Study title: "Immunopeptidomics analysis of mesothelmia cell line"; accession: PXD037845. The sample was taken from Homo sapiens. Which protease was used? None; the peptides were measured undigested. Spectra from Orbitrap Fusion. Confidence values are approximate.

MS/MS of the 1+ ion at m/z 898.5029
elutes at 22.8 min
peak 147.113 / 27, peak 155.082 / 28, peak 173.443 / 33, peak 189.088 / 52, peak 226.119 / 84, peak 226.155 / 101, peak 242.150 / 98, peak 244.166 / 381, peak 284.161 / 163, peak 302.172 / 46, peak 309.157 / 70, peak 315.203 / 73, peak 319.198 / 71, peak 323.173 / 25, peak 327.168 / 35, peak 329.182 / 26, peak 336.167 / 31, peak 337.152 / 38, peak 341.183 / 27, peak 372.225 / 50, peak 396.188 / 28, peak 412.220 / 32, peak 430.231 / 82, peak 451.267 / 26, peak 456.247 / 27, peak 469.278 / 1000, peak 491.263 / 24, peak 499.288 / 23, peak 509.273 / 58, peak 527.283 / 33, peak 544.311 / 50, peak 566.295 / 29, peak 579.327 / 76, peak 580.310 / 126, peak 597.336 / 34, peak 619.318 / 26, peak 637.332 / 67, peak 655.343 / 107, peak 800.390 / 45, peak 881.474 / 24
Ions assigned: 147.113 (y1 +K), 244.166 (y2 +P), 315.203 (y3 +A), 372.225 (y4 +G), 469.278 (y5 +P), 597.336 (y6 +Q), 189.088 (b2 +TS), 302.172 (b3 +I), 430.231 (b4 +Q), 527.283 (b5 +P), 655.343 (b7 +GA), 226.155 (y2-H2O), 580.310 (y6-NH3), 412.220 (b4-H2O), 509.273 (b5-H2O), 566.295 (b6-H2O), 637.332 (b7-H2O), 499.288 (a5), 881.474 (precursor-NH3), 155.082 (internal-PG), 226.119 (internal-QP), 242.150 (internal-IQ), 323.173 (internal-PGAP), 329.182 (internal-SIQ)
Best hit: TSIQPGAPK (99%)
Elemental formula: C39H67N11O13 | Calculated mass: 897.4920 Da | Error: +4.1 ppm | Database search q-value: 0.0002 | Neutral mass: 897.496 Da | Order not shown by the fragments: T1-S2